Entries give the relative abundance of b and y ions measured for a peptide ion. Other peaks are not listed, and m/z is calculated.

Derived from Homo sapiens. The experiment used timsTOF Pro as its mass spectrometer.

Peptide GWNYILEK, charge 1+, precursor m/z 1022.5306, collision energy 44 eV
(665.3868,999) y5
(747.3824,833) b6
(521.2143,749) b4
(634.2984,716) b5
(358.1510,533) b3
(389.2395,500) y3
(876.4250,200) b7
(779.4298,183) y6

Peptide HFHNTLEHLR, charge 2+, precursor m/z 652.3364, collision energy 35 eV
(425.2619,999) y3
(882.4792,726) y7
(1019.5381,525) y8
(285.1346,513) b2
(554.3045,506) y4
(536.2365,460) b4
(768.4363,402) y6
(667.3886,383) y5
(288.2030,376) y2
(422.1935,305) b3
(879.4108,260) b7
(637.2841,201) b5
(1166.6066,175) y9
(1129.5537,91) b9
(1016.4697,65) b8

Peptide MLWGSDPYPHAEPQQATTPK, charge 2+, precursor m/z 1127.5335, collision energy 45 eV
(575.2646,999) b5
(690.2916,942) b6
(345.2133,867) y3
(244.1656,565) y2
(1304.6593,547) y12
(645.3566,415) y6
(870.4680,415) y8
(1255.5564,189) b11

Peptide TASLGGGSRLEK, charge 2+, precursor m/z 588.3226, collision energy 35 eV
(803.4370,999) y8
(545.3406,838) y4
(746.4155,696) y7
(1003.5531,545) y10
(487.2511,434) b6
(916.5211,394) y9
(260.1241,232) b3

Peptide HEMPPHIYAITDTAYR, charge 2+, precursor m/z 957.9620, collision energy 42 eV
(1073.5262,999) y9
(398.1493,896) b3
(510.2671,556) y4
(338.1823,453) y2
(592.2548,443) b5
(910.4629,422) y8
(267.1088,309) b2
(495.2020,247) b4
(839.4258,247) y7
(729.3137,216) b6
(842.3978,113) b7
(1517.7747,113) y13
(726.3417,103) y6

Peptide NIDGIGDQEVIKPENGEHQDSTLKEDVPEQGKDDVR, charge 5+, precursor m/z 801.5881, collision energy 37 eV
(946.4589,999) y8
(522.2595,859) y9++
(274.1874,827) y2
(690.3619,752) b13++
(400.1827,719) b4
(1163.0513,666) y20++
(689.3577,655) y6
(754.8832,526) b14++
(571.7936,505) y10++
(693.8284,505) y12++
(504.2412,494) y4
(1030.0005,483) y18++
(409.2118,451) y7++
(228.1343,430) b2
(973.4661,387) b18++
(343.1612,365) b3
(1361.6312,301) y24++
(632.3362,269) y5
(817.4163,269) y7
(1142.5801,215) y10
(1043.5116,129) y9
(389.2143,107) y3
(1257.6069,107) y11

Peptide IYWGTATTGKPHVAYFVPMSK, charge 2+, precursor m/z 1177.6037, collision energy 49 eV
(1178.6027,999) y10
(462.2381,610) y4
(871.4382,271) y7
(365.1853,246) y3
(561.3065,236) y5
(520.2554,217) b4
(463.2340,192) b3
(234.1448,157) y2
(793.3879,157) b7
(277.1547,123) b2
(942.4753,113) y8
(708.3749,103) y6
(1275.6554,103) y11
(1079.5520,59) b10
(1041.5438,49) y9
(1561.8196,49) y14

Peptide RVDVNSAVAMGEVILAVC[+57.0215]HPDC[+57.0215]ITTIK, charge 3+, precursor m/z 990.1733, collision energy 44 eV
(707.8445,999) y12++
(550.7795,919) b11++
(584.3151,749) b5
(615.3008,715) b12++
(742.3842,704) b7
(421.2299,670) b8++
(542.7764,659) y9++
(1149.5864,624) y21++
(1254.1138,624) b23++
(870.4628,601) y15++
(777.9191,590) b15++
(963.4948,590) y17++
(1043.5303,579) b10
(1117.5564,556) b21++
(813.4376,545) b16++
(1328.6627,534) b13
(260.1969,522) y2
(947.4866,511) y8
(575.3763,477) y5
(912.4897,477) b9
(1084.5455,465) y9
(841.4526,431) b8
(672.3259,420) y11++
(942.9871,340) b18++
(664.8350,329) b13++
(361.2445,318) y3
(735.4069,284) y6
(1441.7468,284) b14
(1527.7657,284) y13
(1011.5166,261) b19++
(1244.5762,238) y10
(721.3770,114) b14++
(850.4339,114) y7
(1414.6818,114) y12

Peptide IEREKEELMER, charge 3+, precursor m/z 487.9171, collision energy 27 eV
(435.2020,999) y3
(548.2861,887) y4
(218.1047,744) y3++
(674.8299,645) y10++
(677.3287,565) y5
(656.3726,515) b5
(457.7325,434) b7++
(393.2112,428) b6++
(914.4578,397) b7
(328.6899,366) b5++
(934.4662,360) y7
(514.2745,341) b8++
(467.7368,192) y7++
(610.3086,192) y9++
(304.1616,143) y2
(785.4152,130) b6
(806.3713,130) y6
(528.2776,74) b4
(1158.5823,68) b9

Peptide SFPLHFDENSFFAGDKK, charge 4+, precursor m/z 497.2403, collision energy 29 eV
(518.2933,999) y5
(390.2347,488) y3
(275.2078,422) y2
(665.3617,422) y6
(844.3988,380) b7
(447.2562,345) y4
(365.1896,303) b6++
(812.4301,268) y7
(661.2960,238) b11++
(333.1845,214) y6++
(587.7618,184) b10++
(876.4230,143) y15++